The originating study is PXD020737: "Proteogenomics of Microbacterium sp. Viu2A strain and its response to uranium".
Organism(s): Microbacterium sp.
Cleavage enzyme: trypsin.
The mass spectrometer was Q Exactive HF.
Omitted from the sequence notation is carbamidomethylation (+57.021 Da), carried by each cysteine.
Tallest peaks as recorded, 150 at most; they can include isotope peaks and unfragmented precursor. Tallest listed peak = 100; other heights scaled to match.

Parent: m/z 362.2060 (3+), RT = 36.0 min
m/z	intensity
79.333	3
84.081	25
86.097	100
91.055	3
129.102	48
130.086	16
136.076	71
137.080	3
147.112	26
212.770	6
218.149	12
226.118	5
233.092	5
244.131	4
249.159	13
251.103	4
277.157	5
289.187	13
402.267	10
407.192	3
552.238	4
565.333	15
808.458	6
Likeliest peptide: IYDKYLAAK
Estimated probability: 0.99
Elemental formula: C52H81N11O14 | Mass error: -0.3 ppm | Intensity explained: 93% | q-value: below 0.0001 | Neutral mass: 1083.596 Da
Ions assigned: 84.081 is imm. K-NH3, 86.097 is imm. L/I, 129.102 is y(1)-H2O, 130.086 is y(1)-NH3, 136.076 is imm. Y, 137.080 is imm. Y 13C, 147.112 is y(1), 218.149 is y(2), 244.131 is int DK, 249.159 is a(2), 277.157 is b(2), 289.187 is y(3), 402.267 is y(4), 407.192 is int YDK, 565.333 is y(5), 808.458 is y(7)